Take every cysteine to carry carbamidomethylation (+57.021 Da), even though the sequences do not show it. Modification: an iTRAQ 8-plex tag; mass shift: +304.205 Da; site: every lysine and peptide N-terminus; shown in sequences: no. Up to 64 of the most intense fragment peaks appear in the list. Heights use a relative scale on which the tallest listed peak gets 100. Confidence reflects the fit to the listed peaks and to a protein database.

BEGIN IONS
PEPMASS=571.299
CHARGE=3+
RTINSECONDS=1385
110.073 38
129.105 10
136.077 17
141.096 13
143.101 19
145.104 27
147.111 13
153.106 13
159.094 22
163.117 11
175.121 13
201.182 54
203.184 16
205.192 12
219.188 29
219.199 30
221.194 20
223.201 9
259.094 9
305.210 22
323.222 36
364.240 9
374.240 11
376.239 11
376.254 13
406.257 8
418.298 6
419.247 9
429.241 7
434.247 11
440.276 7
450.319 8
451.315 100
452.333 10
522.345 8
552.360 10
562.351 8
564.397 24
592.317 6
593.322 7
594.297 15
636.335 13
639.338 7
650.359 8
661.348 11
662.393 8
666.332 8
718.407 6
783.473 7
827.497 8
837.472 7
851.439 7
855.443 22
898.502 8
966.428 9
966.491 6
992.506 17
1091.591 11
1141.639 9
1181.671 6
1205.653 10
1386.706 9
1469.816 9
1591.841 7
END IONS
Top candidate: TGVFTGCYAK [very likely, 90%]
Modified residues: only the fixed ones; Elemental formula: C63[13C]14H122N18[15N]2O21S; Calculated monoisotopic mass: 1710.9225 Da; Share of listed intensity explained: 17%; Neutral mass: 1710.875 Da
Fragment matches: y1 451.315, y2 522.345, b1 406.257, b3 562.351, imm(Y) 136.077, tag ion 305.210

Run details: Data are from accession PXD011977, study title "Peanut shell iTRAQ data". The sample under study is from Arachis hypogaea. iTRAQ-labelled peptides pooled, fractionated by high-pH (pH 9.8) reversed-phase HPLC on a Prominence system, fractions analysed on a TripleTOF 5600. Recorded for this sample: run type: fraction series; material: shell; extract: high-pH reversed-phase peptide fraction; itraq channels: mixed treatment conditions. Proteolytic enzyme: trypsin. The spectra were recorded on TripleTOF 5600.